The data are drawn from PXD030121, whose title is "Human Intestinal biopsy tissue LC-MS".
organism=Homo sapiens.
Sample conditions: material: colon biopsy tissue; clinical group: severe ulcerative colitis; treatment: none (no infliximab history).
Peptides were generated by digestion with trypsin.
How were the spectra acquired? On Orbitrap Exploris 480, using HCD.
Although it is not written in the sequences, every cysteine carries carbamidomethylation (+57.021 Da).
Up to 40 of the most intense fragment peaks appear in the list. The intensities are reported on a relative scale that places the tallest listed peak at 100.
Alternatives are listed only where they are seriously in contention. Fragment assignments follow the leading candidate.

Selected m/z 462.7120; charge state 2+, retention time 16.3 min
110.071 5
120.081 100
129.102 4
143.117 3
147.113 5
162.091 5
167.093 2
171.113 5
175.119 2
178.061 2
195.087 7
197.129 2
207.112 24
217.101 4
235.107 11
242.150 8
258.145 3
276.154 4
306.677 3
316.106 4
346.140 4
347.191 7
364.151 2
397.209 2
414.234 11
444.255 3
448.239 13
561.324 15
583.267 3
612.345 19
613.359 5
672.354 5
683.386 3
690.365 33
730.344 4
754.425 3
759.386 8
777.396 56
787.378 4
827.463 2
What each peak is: none
Ranking: not identified
Measured neutral mass: 923.409 Da